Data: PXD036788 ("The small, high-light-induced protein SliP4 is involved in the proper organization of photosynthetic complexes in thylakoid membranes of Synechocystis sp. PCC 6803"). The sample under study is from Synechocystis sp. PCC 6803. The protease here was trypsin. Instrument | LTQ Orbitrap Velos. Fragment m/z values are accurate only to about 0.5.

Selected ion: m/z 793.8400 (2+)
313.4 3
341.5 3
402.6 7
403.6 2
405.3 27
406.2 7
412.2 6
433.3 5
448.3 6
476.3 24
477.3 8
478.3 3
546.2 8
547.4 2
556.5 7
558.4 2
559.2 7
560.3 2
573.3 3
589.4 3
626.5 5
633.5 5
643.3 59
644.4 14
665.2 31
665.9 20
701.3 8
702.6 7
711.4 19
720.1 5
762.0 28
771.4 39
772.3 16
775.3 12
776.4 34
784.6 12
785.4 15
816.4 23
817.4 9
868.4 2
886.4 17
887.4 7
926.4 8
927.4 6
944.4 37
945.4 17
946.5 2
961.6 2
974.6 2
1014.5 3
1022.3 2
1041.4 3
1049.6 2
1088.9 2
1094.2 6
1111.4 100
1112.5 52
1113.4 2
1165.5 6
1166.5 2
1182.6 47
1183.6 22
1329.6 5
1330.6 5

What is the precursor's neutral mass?
Mass (neutral) 1585.665 Da, computed as (m/z − 1.00728) × 2.

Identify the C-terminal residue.
F (phenylalanine).

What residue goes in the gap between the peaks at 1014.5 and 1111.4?
The interval measures 96.9 and matches proline (P), residue mass 97.1.

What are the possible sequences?
AWM[Oxidation]APQDQPHENF (prob. 99%)

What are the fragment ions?
405.3 = b3 | 406.2 = b3 M+1 | 448.3 = a4 | 476.3 = b4 | 477.3 = b4 M+1 | 546.2 = y4 | 547.4 = y4 M+1 | 573.3 = b5 | 643.3 = y5 | 644.4 = y5 M+1 | 665.2 = y11(2+) | 701.3 = b6 | 711.4 = b12(2+) | 771.4 = y6 | 772.3 = y6 M+1 | 784.6 = precursor-H2O(2+) | 816.4 = b7 | 817.4 = b7 M+1 | 868.4 = y7-H2O | 886.4 = y7 | 887.4 = y7 M+1 | 926.4 = b8-H2O | 944.4 = b8 | 945.4 = b8 M+1 | 1014.5 = y8 | 1041.4 = b9 | 1111.4 = y9 | 1112.5 = y9 M+1 | 1165.5 = y10-NH3 | 1166.5 = y10-NH3 M+1 | 1182.6 = y10 | 1183.6 = y10 M+1 | 1329.6 = y11 | 1330.6 = y11 M+1

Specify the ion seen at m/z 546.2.
The peak at m/z 546.2 is y4: the last 4 residues (HENF), charge 1+.

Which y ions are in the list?
y4, y5, y6, y7, y8, y9, y10 and y11.

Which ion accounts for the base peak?
At m/z 1111.4 the ion is y9, which denotes the last 9 residues (PQDQPHENF), charge 1+.